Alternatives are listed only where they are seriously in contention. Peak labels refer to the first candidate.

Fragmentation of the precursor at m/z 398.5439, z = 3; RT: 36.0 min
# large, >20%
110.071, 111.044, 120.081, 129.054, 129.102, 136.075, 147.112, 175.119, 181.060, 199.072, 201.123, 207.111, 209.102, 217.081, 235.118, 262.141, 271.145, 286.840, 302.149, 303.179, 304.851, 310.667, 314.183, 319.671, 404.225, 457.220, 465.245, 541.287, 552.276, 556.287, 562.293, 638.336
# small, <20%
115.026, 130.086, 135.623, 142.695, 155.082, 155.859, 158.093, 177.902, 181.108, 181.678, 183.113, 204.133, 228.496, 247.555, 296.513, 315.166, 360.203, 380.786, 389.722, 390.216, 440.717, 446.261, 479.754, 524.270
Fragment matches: Imm-H = 110.071, Imm-F = 120.081, y1-NH3 = 158.093, y1 = 175.119, a2 = 181.108, b2 = 209.102, y5-H2O 2+ = 262.141, y5 2+ = 271.145, y3 = 303.179, y6-H2O 2+ = 310.667, y6 2+ = 319.671, y7-H2O 2+ = 360.203, y4 = 404.225, b4 = 457.220, y5 = 541.287, b5 = 556.287, y6 = 638.336
Best hit: HATFVPHTAGR, near certain
Modified residues: none; Molecular formula: C53H80N18O14; Theoretical neutral mass: 1192.6101 Da; Precursor error: -0.2 ppm; Matched intensity: 40%; Bonds covered: 7 of 10; Precursor neutral mass: 1192.610 Da; Order not fixed by the main ion series: H1-A2, T3-F4, A9-G10

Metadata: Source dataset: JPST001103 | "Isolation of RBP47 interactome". Sample from Arabidopsis thaliana. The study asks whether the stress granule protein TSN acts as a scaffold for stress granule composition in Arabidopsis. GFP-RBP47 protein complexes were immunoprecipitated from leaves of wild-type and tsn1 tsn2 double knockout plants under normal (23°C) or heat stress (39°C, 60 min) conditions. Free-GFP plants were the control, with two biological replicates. Sample conditions: material: leaf; extract: anti-GFP immunoprecipitate, on-bead tryptic digest. The peptides come from proteins digested with trypsin. Instrument: LTQ Orbitrap.